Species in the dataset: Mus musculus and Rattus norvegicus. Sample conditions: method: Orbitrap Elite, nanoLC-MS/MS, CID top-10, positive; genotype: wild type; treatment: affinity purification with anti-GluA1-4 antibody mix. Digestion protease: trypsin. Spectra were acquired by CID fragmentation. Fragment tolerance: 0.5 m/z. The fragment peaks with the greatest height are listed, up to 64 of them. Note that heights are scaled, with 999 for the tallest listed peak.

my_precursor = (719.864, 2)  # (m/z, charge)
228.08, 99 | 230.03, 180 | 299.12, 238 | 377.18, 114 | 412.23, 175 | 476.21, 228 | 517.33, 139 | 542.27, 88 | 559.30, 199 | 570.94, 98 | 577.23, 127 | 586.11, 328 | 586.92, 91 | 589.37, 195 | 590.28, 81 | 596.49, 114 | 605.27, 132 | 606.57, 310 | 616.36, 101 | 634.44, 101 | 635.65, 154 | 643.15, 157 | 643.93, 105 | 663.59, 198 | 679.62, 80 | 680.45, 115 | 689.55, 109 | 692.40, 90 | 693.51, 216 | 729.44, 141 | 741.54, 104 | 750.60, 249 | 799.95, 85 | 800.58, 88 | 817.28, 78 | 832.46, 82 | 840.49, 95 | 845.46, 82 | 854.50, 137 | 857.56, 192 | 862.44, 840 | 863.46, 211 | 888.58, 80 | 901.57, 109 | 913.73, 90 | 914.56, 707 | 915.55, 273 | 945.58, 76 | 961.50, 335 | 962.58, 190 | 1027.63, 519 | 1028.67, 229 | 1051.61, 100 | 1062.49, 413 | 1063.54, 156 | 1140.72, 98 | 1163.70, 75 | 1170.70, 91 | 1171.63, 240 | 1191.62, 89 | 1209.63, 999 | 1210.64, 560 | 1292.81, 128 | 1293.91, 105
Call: TQFTVC[Carbamidomethyl]ILDDVK (prob. 0.99)
Formula: C63H103N15O21S; Monoisotopic mass: 1437.7174 Da; Bond coverage: 6 of 11; Protein: S phase cyclin A-associated protein in the ER (Scaper, F8VQ70); Taxon: Mus musculus; Order taken from the database: T1-Q2, C6-I7, D9-K12
Assigned peaks: y4 476.21, y5 589.37, y7 862.44, y8 961.50, y9 1062.49, y10 1209.63, y10^2 605.27, b2 230.03, b3 377.18, b5 577.23, y2-18 228.08, y10-18 1191.62, b5-18 559.30, b7-18 832.46, b8-18 945.58, y5+i 590.28, y7+i 863.46, y8+i 962.58, y9+i 1063.54, y10+i 1210.64